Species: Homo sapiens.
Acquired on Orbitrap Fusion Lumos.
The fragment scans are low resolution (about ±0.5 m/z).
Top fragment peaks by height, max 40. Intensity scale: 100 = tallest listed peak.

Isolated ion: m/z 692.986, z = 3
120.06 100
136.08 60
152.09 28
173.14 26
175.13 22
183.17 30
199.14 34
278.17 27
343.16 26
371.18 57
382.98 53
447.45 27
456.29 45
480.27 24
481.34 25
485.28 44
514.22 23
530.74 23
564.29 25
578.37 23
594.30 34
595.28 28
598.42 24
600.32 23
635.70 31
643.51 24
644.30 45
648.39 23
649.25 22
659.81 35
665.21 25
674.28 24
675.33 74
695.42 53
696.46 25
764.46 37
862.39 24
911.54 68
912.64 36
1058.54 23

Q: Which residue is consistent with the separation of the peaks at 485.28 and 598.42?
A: Here the gap is 113.14, a match for leucine or isoleucine (L/I) with its residue mass of 113.08.

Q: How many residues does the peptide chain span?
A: It has 17 residues.

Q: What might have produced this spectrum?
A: ATENDIYNFFS[Phospho]PLNPVR
Estimated probability: 99%
Runners-up: n/a

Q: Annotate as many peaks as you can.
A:
175.13	y1
371.18	y3
485.28	y4
598.42	y5
695.42	y6
862.39	y7
635.70	y10^2
173.14	b2
644.30	b6
764.46	y7-H3PO4
911.54	y8-H3PO4
456.29	y8-H3PO4^2
1058.54	y9-H3PO4
514.22	b5-NH3
120.06	imm F
136.08	imm Y
696.46	y6+i
912.64	y8-H3PO4+i

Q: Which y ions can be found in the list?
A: y1, y3, y4, y5, y6, y7 and y10.

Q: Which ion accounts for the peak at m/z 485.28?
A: The ion observed at m/z 485.28 is y4. It represents the last 4 residues (NPVR), charge 1+.